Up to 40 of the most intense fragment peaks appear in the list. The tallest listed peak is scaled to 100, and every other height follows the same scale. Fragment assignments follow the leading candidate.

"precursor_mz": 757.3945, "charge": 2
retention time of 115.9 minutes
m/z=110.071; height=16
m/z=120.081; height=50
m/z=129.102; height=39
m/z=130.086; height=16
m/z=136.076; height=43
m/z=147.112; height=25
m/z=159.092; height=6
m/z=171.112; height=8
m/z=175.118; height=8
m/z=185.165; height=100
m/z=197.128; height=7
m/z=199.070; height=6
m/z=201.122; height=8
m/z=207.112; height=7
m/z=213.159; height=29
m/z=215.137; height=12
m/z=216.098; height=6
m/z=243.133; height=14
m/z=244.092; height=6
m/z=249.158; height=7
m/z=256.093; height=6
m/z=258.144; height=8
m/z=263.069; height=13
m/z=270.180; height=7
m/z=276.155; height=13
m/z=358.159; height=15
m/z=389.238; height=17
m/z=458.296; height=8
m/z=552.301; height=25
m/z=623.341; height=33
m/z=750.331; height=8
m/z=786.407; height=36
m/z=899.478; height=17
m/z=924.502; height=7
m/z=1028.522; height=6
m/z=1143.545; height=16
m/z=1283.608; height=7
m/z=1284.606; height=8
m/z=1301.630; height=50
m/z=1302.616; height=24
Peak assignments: y1 = 147.112 | y2 = 276.155 | y3 = 389.238 | y4 = 552.301 | y5 = 623.341 | y6 = 786.407 | y7 = 899.478 | y8 = 1028.522 | y9 = 1143.545 | y11 = 1301.630 | b2 = 213.159 | b3 = 270.180 | y1-H2O = 129.102 | y1-NH3 = 130.086 | y2-H2O = 258.144 | y11-H2O = 1283.608 | y11-NH3 = 1284.606 | a2 = 185.165 | int. LG = 171.112 | int. EL-CO = 215.137 | int. EL = 243.133 | int. DEL = 358.159 | immonium Y = 136.076
Candidate peptides:
- VLGTDELYAYIEK 99%
Modified residues: none | Elemental formula: C70H108N14O23 | Precursor mass error: +2.2 ppm | Intensity explained: 74% | Bonds covered: 11 of 12 | Source protein: non-specific serine/threonine protein kinase (MEDL_64038, A0A8S3VCH1) | Location: 246-258 | Species: Mytilus edulis | Neutral mass: 1512.774 Da

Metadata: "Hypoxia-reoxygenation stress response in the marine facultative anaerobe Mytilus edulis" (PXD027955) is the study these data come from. Material from Mytilus edulis was analysed. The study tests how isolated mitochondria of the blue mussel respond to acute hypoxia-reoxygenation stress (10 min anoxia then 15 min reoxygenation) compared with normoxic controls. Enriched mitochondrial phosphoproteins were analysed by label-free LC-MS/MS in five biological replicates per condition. Conditions of this sample: material: digestive gland mitochondria; extract: phosphoprotein enrichment; treatment: normoxic control. The protease used was trypsin. Spectra were acquired on Q Exactive.